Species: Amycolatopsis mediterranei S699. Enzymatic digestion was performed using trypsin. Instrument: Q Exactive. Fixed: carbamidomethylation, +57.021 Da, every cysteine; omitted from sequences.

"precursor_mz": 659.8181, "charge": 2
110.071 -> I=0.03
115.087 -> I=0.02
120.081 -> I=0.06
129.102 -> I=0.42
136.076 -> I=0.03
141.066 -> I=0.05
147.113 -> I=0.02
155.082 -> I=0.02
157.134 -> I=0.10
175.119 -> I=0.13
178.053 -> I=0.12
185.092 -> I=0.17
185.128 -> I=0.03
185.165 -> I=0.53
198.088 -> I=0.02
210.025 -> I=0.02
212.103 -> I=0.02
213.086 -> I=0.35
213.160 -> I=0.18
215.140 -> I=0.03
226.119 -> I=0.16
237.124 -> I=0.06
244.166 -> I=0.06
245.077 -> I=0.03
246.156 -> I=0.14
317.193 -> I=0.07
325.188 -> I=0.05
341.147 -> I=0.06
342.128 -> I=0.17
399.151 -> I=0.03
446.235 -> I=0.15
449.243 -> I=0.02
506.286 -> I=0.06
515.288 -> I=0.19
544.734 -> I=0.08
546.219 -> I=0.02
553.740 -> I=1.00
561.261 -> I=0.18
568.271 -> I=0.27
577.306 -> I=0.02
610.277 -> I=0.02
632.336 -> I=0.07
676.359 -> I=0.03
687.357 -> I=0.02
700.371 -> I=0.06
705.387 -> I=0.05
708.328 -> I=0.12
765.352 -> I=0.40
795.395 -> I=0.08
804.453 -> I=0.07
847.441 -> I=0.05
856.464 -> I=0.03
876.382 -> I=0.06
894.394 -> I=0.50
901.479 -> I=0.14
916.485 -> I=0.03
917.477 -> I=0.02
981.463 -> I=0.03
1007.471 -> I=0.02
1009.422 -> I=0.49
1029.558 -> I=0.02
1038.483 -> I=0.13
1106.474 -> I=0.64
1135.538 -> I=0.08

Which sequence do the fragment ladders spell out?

A neutral mass of 1317.622 Da follows from the precursor at m/z 659.8181 with charge 2+.

y series | from C-terminus | start H2O + H+ (19.018):
y1 175.119: +156.101 = R
y2 246.156: +71.037 = A
y3 317.193: +71.037 = A
y4 446.235: +129.042 = E
y5 561.261: +115.026 = D
y6 708.328: +147.067 = F
y7 765.352: +57.024 = G
y8 894.394: +129.042 = E
y9 1009.422: +115.028 = D
y10 1106.474: +97.052 = P
Subtracting the last y ion from MH+: 212.15 = a mass that would fit L/I + V

Result: <gap 212.15>PDEGFDEAAR, incomplete where a mass is shown.

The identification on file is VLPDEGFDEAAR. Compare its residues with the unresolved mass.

- VL: calculated 212.152, observed 212.15
The whole peptide comes to 1317.620 Da, against 1317.622 measured.

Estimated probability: 99%
Peak assignments:
F immonium 120.08
y1 175.12
PD-CO internal 185.09
a2 185.17
PD internal 213.09
b2 213.16
DE internal 245.08
y2 246.16
y3 317.19
PDE internal 342.13
PDEG internal 399.15
y4 446.24
y10-H2O²⁺ 544.73
PDEGF internal 546.22
y10²⁺ 553.74
y5 561.26
y11²⁺ 610.28
y6 708.33
y7 765.35
y8-H2O 876.38
y8 894.39
y9 1009.42
y10 1106.47
Likely co-fragmented peptide: AIPGGEYALSDAR (2+), giving b2 185.13, y6 632.34, y7 795.40, y9 981.46, y10 1038.48, y11 1135.54